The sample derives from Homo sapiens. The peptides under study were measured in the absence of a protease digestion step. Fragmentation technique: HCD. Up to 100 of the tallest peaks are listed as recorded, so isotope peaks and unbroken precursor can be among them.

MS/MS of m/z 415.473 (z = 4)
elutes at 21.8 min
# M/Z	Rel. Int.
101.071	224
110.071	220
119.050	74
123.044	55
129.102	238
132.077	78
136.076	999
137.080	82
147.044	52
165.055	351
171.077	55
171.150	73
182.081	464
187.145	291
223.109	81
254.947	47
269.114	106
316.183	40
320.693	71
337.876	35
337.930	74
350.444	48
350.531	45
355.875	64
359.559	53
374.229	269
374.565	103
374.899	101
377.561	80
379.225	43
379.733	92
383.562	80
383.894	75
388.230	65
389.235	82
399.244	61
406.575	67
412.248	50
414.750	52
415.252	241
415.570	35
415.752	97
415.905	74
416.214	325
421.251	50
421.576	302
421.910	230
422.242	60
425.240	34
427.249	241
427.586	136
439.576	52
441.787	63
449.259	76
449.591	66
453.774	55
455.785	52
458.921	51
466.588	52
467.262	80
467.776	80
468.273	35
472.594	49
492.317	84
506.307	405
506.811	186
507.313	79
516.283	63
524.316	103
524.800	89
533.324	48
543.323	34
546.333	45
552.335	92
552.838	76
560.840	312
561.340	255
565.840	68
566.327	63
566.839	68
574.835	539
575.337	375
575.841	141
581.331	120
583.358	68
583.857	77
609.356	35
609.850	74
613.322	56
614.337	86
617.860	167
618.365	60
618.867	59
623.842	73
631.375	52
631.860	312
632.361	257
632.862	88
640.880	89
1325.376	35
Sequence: TLKQRRVEHNQSY
Estimated probability: 0.99
Mods: none
Formula: C70H115N25O22
Matched intensity: 46%
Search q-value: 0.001
Fragment matches:
136.076 Imm-Y
574.835 b9²⁺
182.081 y1
506.307 b8²⁺
575.337 b9²⁺ M+1
631.860 b10²⁺
421.576 b10³⁺
187.145 a2
632.361 b10²⁺ M+1
421.910 b10³⁺ M+1
101.071 Imm-Q
110.071 Imm-H
506.811 b8²⁺ M+1
575.841 b9²⁺ M+2
269.114 y2
632.862 b10²⁺ M+2
137.080 Imm-Y M+1
383.562 b9³⁺
507.313 b8²⁺ M+2
383.894 b9³⁺ M+1
565.840 b9-H2O²⁺
566.327 b9-NH3²⁺
441.787 b7²⁺
422.242 b10³⁺ M+2
337.876 b8³⁺